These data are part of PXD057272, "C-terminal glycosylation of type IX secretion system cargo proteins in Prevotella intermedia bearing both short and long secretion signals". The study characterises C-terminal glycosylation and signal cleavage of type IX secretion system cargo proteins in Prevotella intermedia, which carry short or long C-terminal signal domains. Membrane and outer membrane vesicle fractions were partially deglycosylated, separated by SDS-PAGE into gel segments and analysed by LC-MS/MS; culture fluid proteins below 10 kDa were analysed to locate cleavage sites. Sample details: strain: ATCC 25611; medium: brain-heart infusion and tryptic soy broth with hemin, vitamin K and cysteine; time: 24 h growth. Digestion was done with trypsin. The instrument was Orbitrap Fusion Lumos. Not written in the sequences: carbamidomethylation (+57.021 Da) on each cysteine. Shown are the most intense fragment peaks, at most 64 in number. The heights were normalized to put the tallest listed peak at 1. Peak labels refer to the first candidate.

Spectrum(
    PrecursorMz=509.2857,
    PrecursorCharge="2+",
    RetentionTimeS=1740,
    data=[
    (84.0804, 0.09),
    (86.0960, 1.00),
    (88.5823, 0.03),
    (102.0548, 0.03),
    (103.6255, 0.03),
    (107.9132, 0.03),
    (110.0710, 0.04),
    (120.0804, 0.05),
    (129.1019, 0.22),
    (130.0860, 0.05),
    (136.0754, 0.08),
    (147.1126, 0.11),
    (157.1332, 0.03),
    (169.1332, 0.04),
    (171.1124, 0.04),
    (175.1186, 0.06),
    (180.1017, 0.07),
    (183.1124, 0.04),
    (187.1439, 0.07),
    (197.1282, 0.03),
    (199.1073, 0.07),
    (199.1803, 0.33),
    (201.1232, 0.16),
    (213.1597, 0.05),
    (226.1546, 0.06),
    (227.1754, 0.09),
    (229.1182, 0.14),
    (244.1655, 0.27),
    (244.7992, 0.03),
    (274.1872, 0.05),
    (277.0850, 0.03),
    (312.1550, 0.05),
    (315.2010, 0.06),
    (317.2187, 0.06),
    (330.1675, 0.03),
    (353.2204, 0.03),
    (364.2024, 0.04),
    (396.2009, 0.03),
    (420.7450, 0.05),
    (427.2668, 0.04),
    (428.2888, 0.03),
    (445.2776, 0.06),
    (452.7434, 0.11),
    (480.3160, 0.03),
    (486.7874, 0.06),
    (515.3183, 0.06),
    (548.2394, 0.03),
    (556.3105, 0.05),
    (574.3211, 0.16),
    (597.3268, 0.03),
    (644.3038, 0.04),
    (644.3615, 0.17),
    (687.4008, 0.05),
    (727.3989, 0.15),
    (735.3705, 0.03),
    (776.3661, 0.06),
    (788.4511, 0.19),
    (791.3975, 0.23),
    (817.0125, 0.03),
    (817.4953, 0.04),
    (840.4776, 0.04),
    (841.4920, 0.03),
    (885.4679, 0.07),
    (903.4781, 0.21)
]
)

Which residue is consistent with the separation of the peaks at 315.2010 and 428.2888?
The separation is 113.0878, consistent with leucine or isoleucine (L/I) at residue mass 113.0841.

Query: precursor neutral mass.
1016.557 Da. Working: subtract the proton mass 1.00728 from the m/z, then multiply by 2.

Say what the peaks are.
Imm-L/I	86.0960
a2	199.1803
y2	244.1655
y7	791.3975
y1-H2O	129.1019
y6	644.3615
SL internal	201.1232
y7-CH4SO	727.3989
y1	147.1126
y8^2	452.7434
Imm-K-NH3	84.0804
b2	227.1754
y5	515.3183
y2-H2O	226.1546
y3	315.2010
y1-NH3	130.0860
y8-CH4SO^2	420.7450
y8-CH4SO	840.4776
y7-CH4SO^2	364.2024
SL-H2O internal	183.1124
Imm-E	102.0548
y7^2	396.2009
y4	428.2888
M(ox)E internal	277.0850

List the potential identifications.
- ILM(ox)ESLAPK (almost certain, 99%)
Another precursor seems to contribute: IDTIEQGLK (2+, m/z 508.78): b2 229.1182, y3 317.2187, b3 330.1675, y4 445.2776, y5 574.3211, y6 687.4008, y7 788.4511, y8 903.4781